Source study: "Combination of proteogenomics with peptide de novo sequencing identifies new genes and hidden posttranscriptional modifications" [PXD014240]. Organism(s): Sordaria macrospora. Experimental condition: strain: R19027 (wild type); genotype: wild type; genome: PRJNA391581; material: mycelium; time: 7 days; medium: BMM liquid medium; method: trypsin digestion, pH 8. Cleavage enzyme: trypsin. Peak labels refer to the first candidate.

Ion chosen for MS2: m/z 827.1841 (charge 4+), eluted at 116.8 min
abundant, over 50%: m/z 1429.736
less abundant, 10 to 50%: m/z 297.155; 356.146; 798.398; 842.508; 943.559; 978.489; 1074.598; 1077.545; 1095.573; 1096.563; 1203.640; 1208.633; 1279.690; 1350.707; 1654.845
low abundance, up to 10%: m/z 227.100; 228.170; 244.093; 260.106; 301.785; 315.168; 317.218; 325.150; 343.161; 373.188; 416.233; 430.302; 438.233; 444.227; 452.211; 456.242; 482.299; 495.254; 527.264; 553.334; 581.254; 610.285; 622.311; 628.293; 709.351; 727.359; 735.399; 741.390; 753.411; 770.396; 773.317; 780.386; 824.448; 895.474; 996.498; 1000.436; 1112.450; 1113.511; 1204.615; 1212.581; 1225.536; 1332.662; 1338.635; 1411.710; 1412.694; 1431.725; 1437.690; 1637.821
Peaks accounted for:
317.218,y3 +VKA
430.302,y4 +L
842.508,y8
943.559,y9 +T
1074.598,y10 +M
1203.640,y11 +E
1429.736,y13 +PE
1654.845,y15 +PQ
244.093,b3 +EGG
343.161,b4 +V
456.242,b5 +L
628.293,b7 +GD
727.359,b8 +V
798.398,b9 +A
996.498,b11 +PT
1095.573,b12 +V
1279.690,b14 +LA
770.396,y14-H2O^2
1637.821,y15-NH3
325.150,b4-H2O
438.233,b5-H2O
495.254,b6-H2O
610.285,b7-H2O
709.351,b8-H2O
780.386,b9-H2O
315.168,a4
228.170,internal VK
260.106,internal AMG
356.146,internal PEE
373.188,internal AMGL
452.211,internal PQPE
482.299,internal PTVLA
553.334,internal PTVLAA
581.254,internal PQPEE
Top candidate: EGGVLGDVAPTVLAAMGLPQPEEMTGQNLLVKA
Match confidence: 99%
Elemental formula: C144H241N37O47S2 | Calculated monoisotopic mass: 3304.7047 Da | Intensity explained: 68% | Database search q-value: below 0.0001 | From protein: 2,3-bisphosphoglycerate-independent phosphoglycerate mutase (SMACR_03693, A0A8S9A4J1) | Species: Sordaria macrospora | Residues the ladder does not order: E1-G3, G6-D7, P10-T11, L13-A14, A15-L18, P19-Q20, P21-E22, G26-L29, V31-A33